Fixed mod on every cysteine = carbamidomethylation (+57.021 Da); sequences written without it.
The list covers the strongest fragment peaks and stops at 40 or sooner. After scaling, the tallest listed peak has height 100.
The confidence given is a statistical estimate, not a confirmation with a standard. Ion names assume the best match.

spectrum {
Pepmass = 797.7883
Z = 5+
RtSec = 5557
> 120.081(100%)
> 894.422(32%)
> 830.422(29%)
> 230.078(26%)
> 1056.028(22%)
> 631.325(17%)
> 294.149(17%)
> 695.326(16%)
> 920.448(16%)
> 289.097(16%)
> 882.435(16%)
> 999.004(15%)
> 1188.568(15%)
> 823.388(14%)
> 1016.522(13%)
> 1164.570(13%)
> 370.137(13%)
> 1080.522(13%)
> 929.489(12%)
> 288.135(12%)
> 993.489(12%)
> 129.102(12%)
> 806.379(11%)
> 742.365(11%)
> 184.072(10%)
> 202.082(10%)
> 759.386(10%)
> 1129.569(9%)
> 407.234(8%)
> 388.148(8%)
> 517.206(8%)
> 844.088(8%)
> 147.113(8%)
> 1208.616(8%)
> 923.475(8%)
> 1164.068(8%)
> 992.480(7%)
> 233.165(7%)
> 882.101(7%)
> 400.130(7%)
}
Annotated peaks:
- 120.081: imm F
- 129.102: y1-18
- 147.113: y1
- 202.082: a2
- 230.078: b2
- 289.097: int QC
- 294.149: y2
- 370.137: b4-18
- 388.148: b4
- 407.234: y3
- 517.206: b5-18
- 631.325: y5-64
- 695.326: y5
- 759.386: y6-64
- 823.388: y6
- 830.422: y7-64
- 844.088: b22^3
- 882.101: b23^3
- 882.435: b23^3 isotope
- 894.422: y7
- 929.489: y8-64
- 993.489: y8
- 1016.522: y9-64
- 1080.522: y9
Sequences that fit: {"NDGTFIGYKERPQDVDQREAPLNNFSVAQCQLM[Oxidation]K": "very likely, 90%"}
Modified residues: oxidation on M33
Molecular formula: C170H266N50O57S2
Theoretical neutral mass: 3983.8894 Da
Cleavages seen: 12 of 33
Protein match: RAC-alpha serine/threonine-protein kinase (AKT1, P31749)
Organism: Homo sapiens
Neutral mass: 3983.905 Da

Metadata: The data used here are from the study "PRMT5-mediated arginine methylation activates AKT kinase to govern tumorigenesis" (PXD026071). The sample was taken from Homo sapiens. Digested with trypsin. Tandem mass spectra were obtained on Orbitrap Fusion Lumos by means of HCD fragmentation.